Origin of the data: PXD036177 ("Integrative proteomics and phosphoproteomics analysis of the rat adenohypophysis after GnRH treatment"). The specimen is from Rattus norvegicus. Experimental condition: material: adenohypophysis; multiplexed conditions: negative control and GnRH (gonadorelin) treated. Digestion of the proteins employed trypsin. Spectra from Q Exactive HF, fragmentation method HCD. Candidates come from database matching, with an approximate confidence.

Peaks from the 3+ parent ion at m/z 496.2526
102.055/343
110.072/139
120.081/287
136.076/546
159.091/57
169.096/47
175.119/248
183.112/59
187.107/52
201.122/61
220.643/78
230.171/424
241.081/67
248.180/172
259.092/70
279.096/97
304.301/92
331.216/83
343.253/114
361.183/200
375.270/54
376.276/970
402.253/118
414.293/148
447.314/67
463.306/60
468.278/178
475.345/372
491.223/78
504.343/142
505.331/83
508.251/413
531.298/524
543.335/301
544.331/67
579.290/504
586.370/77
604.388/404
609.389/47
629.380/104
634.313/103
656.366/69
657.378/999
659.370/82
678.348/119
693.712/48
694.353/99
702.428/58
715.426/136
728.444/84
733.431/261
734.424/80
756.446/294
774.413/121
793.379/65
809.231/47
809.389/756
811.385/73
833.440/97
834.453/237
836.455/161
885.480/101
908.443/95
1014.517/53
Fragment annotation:
- y1, 175.119
- y3, 361.183
- y4, 508.251
- y5, 579.290
- y6, 678.348
- y7, 793.379
- b1, 331.216
- b2, 402.253
- b3, 531.298
- b4, 694.353
- b5, 809.389
- b6, 908.443
- y4-NH3, 491.223
- Imm-E, 102.055
- Imm-F, 120.081
- Imm-Y, 136.076
- cleaved tag, 230.171
Proposed peptide: (tmt)-TAEYDVAFGER (confidence 99%)
Bonds covered: 9 of 10 | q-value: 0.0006 | Precursor neutral mass: 1485.736 Da | Order not fixed by the main ion series: G9-E10